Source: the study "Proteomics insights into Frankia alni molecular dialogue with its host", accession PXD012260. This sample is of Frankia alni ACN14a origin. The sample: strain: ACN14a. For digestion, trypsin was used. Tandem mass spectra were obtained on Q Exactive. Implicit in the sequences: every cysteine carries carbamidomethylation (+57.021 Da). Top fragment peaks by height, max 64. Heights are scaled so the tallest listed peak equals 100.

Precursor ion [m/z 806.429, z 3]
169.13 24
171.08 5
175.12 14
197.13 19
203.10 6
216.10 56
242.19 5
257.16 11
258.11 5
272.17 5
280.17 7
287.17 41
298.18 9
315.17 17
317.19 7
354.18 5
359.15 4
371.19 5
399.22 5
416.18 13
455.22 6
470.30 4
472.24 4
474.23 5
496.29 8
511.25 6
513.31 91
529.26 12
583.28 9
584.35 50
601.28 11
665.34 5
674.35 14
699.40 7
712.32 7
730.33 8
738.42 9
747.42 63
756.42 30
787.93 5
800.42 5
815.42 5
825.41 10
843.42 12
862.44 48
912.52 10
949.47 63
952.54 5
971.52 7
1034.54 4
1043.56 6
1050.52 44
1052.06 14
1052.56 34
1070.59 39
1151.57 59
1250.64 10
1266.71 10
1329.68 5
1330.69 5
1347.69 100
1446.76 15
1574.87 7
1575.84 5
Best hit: SAGVGTQEIKVPVTTSDYAPVAAR
Estimated confidence: 99%
Modified residues: none | Formula: C105H173N29O36 | Intensity explained: 89% | Bond coverage: 16 of 23 | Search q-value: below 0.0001 | Precursor neutral mass: 2416.265 Da
Ion assignments: VP-CO internal (169.13); y1+ (175.12); VP internal (197.13); TT internal (203.10); b3+ (216.10); IK internal (242.19); y5++ (257.16); QE internal (258.11); PVT-H2O internal (280.17); a4+ (287.17); PVT internal (298.18); b4+ (315.17); y3+ (317.19); b5-H2O+ (354.18); TQE internal (359.15); PVTT internal (399.22); GTQE internal (416.18); b6-H2O+ (455.22); EIKV internal (470.30); TQEI internal (472.24); y5-NH3+ (496.29); y5+ (513.31); y6+ (584.35); PVTTSD internal (601.28); y13-H2O++ (665.34); y13++ (674.35); b8-H2O+ (712.32); b8+ (730.33); y7+ (747.42); y15++ (787.93); parent-H2O+++ (800.42); b9-H2O+ (825.41); b9+ (843.42); y8+ (862.44); y9+ (949.47); b10+ (971.52); y10+ (1050.52); y20++ (1052.06); y20++ M+1 (1052.56); b11+ (1070.59); y11+ (1151.57); y12+ (1250.64); b13+ (1266.71); y13-H2O+ (1329.68); y13-H2O+ M+1 (1330.69); y13+ (1347.69); y14+ (1446.76); y15+ (1574.87)